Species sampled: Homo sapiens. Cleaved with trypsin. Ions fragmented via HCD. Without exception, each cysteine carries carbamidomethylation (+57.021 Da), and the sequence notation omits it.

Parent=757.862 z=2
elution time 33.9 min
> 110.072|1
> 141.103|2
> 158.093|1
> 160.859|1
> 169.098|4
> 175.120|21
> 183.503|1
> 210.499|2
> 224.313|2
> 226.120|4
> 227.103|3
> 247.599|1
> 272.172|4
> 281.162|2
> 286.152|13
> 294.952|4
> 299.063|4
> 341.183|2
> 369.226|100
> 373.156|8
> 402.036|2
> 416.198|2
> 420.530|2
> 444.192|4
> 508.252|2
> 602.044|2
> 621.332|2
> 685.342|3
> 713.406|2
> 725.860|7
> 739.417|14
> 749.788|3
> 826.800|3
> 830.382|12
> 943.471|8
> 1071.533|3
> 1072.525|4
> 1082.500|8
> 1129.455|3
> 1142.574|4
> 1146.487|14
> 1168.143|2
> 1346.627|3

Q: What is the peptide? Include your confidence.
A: PAGM[Oxidation]AQLTNMDPPR (confident)

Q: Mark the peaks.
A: {"175.120": "y1", "272.172": "y2", "369.226": "y3", "830.382": "y7", "943.471": "y8", "1071.533": "y9", "1142.574": "y10", "1346.627": "y12", "169.098": "b2", "226.120": "b3", "373.156": "b4", "444.192": "b5", "685.342": "b7", "1146.487": "b11", "158.093": "y1-NH3", "508.252": "b6-CH4SO", "1082.500": "b11-CH4SO", "1129.455": "b11-NH3", "141.103": "a2", "416.198": "a5", "725.860": "parent-CH4SO++"}

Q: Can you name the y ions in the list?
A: y1, y2, y3, y7, y8, y9, y10 and y12.

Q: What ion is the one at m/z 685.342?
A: The ion b7 gives the peak at m/z 685.342; it corresponds to the first 7 residues (PAGMAQL), charge 1+.

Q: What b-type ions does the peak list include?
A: b2, b3, b4, b5, b7 and b11.